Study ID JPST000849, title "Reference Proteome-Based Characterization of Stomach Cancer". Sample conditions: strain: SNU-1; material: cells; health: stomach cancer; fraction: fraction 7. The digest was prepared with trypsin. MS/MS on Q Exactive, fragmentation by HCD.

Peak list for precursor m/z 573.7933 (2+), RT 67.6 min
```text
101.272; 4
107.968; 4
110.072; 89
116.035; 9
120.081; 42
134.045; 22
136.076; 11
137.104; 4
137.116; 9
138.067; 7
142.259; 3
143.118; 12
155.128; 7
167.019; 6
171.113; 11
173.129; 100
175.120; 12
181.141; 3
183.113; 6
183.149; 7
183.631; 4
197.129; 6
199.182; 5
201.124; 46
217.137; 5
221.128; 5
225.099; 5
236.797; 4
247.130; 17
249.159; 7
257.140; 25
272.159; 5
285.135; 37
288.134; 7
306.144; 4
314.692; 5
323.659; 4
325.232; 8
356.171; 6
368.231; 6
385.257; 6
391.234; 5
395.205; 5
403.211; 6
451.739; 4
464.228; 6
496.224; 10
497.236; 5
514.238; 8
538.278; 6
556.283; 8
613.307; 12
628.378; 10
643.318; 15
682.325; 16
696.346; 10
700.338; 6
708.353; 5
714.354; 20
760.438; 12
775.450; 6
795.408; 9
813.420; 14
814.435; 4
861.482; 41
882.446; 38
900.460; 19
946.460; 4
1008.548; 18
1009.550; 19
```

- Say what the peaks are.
  110.07 = imm(H), 116.04 = y1-18, 120.08 = imm(F), 134.05 = y1, 143.12 = internal-AV-28, 171.11 = internal-AV, 173.13 = a2, 183.11 = b2-18, 201.12 = b2, 225.10 = internal-HS, 247.13 = y2, 257.14 = internal-FH-28, 272.16 = b3, 285.14 = internal-FH, 356.17 = internal-AFH, 395.21 = internal-HSAV, 538.28 = b5-18, 556.28 = b5, 643.32 = b6, 696.35 = b7-18, 714.35 = b7, 795.41 = b8-18, 813.42 = b8, 882.45 = b9-18, 900.46 = b9, 946.46 = y9

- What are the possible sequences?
  SIAFHSAVSLD
How sure: 99%
Next best: none

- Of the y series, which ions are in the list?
  y1, y2 and y9.

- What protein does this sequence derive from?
  Serine-threonine kinase receptor-associated protein (STRAP, Q9Y3F4), residues 205 to 215.